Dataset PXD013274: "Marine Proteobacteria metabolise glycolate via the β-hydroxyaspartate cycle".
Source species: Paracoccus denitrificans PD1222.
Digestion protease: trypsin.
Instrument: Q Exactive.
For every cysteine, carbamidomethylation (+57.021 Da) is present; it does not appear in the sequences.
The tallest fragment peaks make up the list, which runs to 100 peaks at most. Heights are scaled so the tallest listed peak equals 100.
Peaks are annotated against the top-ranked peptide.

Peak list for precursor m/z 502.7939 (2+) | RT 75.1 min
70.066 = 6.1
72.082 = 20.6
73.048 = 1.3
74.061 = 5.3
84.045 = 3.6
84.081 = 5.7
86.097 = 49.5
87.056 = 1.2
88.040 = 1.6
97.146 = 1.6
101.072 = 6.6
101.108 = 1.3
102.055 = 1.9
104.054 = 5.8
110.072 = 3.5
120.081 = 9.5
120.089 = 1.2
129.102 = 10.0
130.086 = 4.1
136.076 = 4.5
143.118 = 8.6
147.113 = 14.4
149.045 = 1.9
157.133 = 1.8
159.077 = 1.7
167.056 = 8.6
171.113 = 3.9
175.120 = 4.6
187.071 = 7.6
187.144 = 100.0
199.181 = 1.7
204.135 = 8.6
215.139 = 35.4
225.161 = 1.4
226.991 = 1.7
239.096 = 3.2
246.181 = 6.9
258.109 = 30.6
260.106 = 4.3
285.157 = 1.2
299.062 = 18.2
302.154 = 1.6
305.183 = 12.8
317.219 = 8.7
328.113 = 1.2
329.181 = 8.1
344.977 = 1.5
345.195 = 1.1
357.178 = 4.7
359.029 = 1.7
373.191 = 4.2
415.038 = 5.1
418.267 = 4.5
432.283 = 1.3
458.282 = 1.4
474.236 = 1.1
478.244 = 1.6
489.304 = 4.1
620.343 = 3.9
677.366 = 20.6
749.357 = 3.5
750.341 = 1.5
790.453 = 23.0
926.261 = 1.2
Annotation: 74.061 = a1 | 84.081 = imm(K-NH3) | 86.097 = imm(L/I) | 101.108 = imm(K) | 104.054 = imm(M) | 129.102 = y1-H2O | 130.086 = y1-NH3 | 143.118 = int LG-CO | 147.113 = y1 | 159.077 = int TG | 171.113 = int LG | 187.144 = a2 | 204.135 = y2 | 215.139 = b2 | 260.106 = int GMA | 302.154 = int LGM | 305.183 = y3 | 373.191 = int LGMA | 418.267 = y4 | 489.304 = y5 | 620.343 = y6 | 677.366 = y7 | 790.453 = y8
Suggested sequence: TLLGMALTGK, probability 0.99
Modifications: none
Chemical formula: C44H81N11O13S
Calculated mass: 1003.5736 Da
Explained intensity: 63%
Bond coverage: 8 of 9
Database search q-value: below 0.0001
Species: Paracoccus denitrificans
Order taken from the database: T1-L2